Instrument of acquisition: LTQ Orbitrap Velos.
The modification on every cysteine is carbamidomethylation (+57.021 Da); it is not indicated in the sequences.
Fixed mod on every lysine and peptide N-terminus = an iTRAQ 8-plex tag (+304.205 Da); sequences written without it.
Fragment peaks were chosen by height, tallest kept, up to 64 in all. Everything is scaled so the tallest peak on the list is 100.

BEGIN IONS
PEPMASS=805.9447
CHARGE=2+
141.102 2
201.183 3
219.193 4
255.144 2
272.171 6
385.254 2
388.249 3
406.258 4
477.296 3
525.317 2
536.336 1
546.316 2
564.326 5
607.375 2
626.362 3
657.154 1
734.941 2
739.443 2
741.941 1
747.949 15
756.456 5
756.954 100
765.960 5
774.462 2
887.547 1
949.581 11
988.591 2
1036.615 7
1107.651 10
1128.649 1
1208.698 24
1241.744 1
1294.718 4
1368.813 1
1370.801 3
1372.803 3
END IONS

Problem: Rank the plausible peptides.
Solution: TASPILTAS(ph)LPR
Match confidence: high

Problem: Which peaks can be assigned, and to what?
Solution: 255.144 is y2-NH3+, 272.171 is y2+, 385.254 is y3+, 406.258 is b1+, 477.296 is b2+, 525.317 is y5-H3PO4+, 536.336 is a3+, 546.316 is b3-H2O+, 564.326 is b3+, 626.362 is y6-H3PO4+, 739.443 is y7-H3PO4+, 756.456 is b5-H2O+, 756.954 is p-H3PO4++, 774.462 is b5+, 887.547 is b6+, 949.581 is y9-H3PO4+, 988.591 is b7+, 1036.615 is y10-H3PO4+, 1107.651 is y11-H3PO4+, 1128.649 is b9-H3PO4+, 1241.744 is b10-H3PO4+

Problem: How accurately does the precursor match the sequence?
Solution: The computed m/z is 805.9446; the error is therefore +0.1 ppm.

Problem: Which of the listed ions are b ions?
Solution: b1, b2, b3, b5, b6 and b7.

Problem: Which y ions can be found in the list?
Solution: y2 and y3.

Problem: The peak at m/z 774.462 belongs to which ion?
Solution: m/z 774.462 is b5+: the first 5 residues (TASPI), charge 1+.